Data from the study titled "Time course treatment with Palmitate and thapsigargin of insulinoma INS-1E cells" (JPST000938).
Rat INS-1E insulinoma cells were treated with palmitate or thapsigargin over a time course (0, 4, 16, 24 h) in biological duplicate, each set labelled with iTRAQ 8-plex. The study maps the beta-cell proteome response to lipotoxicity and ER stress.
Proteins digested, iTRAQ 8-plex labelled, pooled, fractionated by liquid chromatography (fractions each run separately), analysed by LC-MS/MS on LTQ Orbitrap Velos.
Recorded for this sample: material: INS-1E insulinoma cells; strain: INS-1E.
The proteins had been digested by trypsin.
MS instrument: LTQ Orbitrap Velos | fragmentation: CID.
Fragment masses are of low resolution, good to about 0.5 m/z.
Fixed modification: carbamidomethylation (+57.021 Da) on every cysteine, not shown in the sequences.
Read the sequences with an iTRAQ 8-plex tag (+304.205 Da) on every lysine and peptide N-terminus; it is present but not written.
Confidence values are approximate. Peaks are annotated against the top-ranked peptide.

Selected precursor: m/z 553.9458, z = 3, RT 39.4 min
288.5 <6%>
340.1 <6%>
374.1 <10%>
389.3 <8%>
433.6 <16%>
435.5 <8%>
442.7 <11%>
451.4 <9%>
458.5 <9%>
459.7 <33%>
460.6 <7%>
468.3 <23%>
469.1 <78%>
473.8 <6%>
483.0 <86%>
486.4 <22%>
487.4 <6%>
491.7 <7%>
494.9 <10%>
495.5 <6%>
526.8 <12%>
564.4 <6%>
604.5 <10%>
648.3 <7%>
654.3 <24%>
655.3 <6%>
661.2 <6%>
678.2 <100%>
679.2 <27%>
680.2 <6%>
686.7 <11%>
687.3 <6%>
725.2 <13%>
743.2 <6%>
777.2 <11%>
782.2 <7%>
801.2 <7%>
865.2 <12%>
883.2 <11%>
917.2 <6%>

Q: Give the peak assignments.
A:
ion	m/z
y5	678.2
y6	777.2
y6++	389.3
b3	654.3
b4	725.2
b5	782.2
b6	883.2
b6++	442.7
b7++	491.7
b10++	686.7
b11++	743.2
y5-NH3	661.2
y9-H2O++	494.9
b7-H2O++	483.0
b9-H2O++	604.5
y8++ or b1	468.3
b3 13C	655.3
y5 13C	679.2

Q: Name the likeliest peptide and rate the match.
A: YADAGTVQDM(ox)LR
Estimated probability: 0.99